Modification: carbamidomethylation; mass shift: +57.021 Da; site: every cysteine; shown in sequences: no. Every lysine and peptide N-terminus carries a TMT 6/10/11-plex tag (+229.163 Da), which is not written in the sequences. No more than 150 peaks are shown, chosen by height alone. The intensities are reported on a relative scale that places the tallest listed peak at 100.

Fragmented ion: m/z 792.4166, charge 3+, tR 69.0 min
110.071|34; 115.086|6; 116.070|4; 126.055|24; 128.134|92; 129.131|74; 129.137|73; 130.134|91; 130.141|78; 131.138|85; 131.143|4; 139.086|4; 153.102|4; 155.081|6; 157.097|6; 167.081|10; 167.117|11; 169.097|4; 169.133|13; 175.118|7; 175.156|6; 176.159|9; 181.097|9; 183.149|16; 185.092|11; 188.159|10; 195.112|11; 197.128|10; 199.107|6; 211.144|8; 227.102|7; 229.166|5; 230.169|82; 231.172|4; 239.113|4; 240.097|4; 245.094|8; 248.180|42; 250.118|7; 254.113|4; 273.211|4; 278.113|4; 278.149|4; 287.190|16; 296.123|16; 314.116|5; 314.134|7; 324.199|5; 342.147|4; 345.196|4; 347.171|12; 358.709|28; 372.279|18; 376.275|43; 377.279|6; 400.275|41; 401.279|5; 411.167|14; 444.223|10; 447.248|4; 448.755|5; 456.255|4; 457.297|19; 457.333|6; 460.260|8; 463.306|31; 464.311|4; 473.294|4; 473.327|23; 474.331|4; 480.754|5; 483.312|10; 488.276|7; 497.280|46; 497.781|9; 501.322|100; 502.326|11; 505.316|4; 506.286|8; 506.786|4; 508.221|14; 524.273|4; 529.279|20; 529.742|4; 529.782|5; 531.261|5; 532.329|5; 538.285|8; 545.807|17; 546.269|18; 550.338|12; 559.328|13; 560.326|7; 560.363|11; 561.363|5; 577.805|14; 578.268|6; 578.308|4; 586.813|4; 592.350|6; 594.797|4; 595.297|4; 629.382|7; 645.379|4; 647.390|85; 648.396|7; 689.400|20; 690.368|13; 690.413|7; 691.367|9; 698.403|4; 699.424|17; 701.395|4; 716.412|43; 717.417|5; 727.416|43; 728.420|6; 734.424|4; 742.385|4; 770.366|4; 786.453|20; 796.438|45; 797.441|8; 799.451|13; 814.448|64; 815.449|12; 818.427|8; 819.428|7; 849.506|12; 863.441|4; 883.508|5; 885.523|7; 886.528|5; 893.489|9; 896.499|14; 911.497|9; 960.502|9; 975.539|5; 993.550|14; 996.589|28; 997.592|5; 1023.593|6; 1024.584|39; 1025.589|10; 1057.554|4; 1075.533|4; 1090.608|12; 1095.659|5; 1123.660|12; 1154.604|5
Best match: GLTPESPIVPPPM(+15.99)S(+79.97)PSSK
Confidence: almost certain, 99%
Runners-up: none in contention
Modified residues: oxidation on M13 and phosphorylation on S14
Chemical formula: C97[13C]8H174N21[15N]2O34PS
Precursor mass error: +0.8 ppm
Backbone bonds with an ion: 14 of 17
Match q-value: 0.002
Protein: Isoform 2B of Cytoplasmic dynein 1 intermediate chain 2 (DYNC1I2, Q13409-2)
Specificity: one end was not made by the enzyme
Residues the ladder does not order: P4-E5, P12-S14
Labelled peaks:
ion	m/z
b3	501.322
reporter	128.134
reporter	130.134
y4	647.390
reporter	131.138
cleaved tag	230.169
reporter	130.141
reporter	129.131
reporter	129.137
b6	814.448
b6-H2O	796.438
y5-H3PO4	716.412
y1	376.275
b5	727.416
b2	400.275
b8	1024.584
y2	463.306
y5-H3PO4^2+	358.709
a8	996.589
a3	473.327
y8-H3PO4^2+	529.279
a6	786.453
y8-CH4SO^2+	546.269
a2	372.279
a5	699.424
internal-PES-H2O	296.123
b1	287.190
internal-PI-CO	183.149
y9-H3PO4^2+	577.805
internal-VP-CO	169.133
y3	550.338
b9	1123.660
b6 iso1	815.449
internal-PP	195.112
internal-SP	185.092
internal-PP-CO	167.117
b3 iso1	502.326
b8 iso1	1025.589
internal-VP	197.128
internal-SP-H2O	167.081
b3-H2O	483.312
y7-H3PO4	960.502
b7	911.497
internal-TP-H2O	181.097
b7-H2O	893.489
internal-PI	211.144
b6-H2O iso1	797.441
internal-PM(+15.99)	245.094
y4 iso1	648.396
internal-PES	314.134
internal-PE	227.102
y4-H2O	629.382
y1 iso1	377.279
b5 iso1	728.420
internal-SP-CO	157.097
y8^2+	578.268
internal-TP	199.107
y7-H3PO4^2+	480.754
y8-H3PO4^2+ iso1	529.782
a7	883.508
y9-H3PO4	1154.604
y5-H3PO4 iso1	717.417
a8 iso1	997.592
y3-H2O	532.329
a9	1095.659
y4^2+	324.199
b2 iso1	401.279
cleaved tag iso1	231.172
reporter	131.143
y7^2+	529.742
y9-H3PO4^2+ iso1	578.308
y2 iso1	464.311
internal-PPM(+15.99)	342.147
internal-PESPI	524.273
a3 iso1	474.331
y6-H3PO4	863.441
y8-H3PO4	1057.554

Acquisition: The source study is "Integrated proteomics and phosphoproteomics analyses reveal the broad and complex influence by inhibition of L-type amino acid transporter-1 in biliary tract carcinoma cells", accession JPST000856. The origin of the sample is Homo sapiens. Digested with trypsin. Recorded on Q Exactive.